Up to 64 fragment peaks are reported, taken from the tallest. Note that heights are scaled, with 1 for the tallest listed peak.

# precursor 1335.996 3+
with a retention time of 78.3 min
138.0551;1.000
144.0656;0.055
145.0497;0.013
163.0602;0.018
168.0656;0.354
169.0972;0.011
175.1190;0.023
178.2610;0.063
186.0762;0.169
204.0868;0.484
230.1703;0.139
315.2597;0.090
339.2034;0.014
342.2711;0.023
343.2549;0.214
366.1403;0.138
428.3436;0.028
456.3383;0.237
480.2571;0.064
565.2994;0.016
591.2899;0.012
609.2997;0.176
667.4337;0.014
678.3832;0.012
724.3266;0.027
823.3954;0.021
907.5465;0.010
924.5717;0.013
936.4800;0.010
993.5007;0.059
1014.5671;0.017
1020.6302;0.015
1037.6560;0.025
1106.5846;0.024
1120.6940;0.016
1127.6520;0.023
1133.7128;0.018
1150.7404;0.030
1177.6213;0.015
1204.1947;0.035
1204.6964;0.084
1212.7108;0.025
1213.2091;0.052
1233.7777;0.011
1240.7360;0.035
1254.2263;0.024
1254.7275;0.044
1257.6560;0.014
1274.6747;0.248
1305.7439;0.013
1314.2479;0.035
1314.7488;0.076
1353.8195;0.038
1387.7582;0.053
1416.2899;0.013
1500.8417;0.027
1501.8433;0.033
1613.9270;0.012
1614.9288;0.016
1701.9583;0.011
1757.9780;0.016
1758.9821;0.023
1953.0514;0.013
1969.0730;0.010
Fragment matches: {"175.1190": "y1", "480.2571": "y4", "609.2997": "y5", "724.3266": "y6", "823.3954": "y7", "936.4800": "y8", "993.5007": "y9", "1106.5846": "y10", "1177.6213": "y11", "1274.6747": "y12", "1387.7582": "y13", "1500.8417": "y14", "1613.9270": "y15", "1757.9780": "y17", "1969.0730": "y19", "343.2549": "b1", "456.3383": "b2", "667.4337": "b4", "924.5717": "b7", "1037.6560": "b8", "1150.7404": "b9", "591.2899": "y5-H2O", "1257.6560": "y12-NH3", "907.5465": "b7-NH3", "1020.6302": "b8-NH3", "1133.7128": "b9-NH3", "315.2597": "a1", "428.3436": "a2", "138.0551": "HexNAc fragment oxonium", "144.0656": "HexNAc fragment oxonium", "168.0656": "HexNAc-2H2O oxonium", "186.0762": "HexNAc-H2O oxonium", "204.0868": "HexNAc oxonium", "366.1403": "HexHexNAc oxonium", "1212.7108": "Y0++", "1314.2479": "Y1++", "169.0972": "internal PA", "339.2034": "internal PAIG", "230.1703": "tag ion", "1213.2091": "Y0++ isotope", "1314.7488": "Y1++ isotope", "1501.8433": "y14 isotope", "1614.9288": "y15 isotope", "1758.9821": "y17 isotope"}
Best match: [TMT6plex]-ILPN[Glycan:HexNAc3Hex6]GSLLLPAIGIVDEGTFR
Confidence: highly likely
Matched intensity: 89%
Backbone bonds with an ion: 16 of 20
Measured neutral mass: 4004.966 Da

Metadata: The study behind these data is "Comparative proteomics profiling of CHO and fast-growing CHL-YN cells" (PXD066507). Biological source: Cricetulus griseus. Digestion: trypsin. Instrument and fragmentation method: Orbitrap Fusion Lumos, HCD.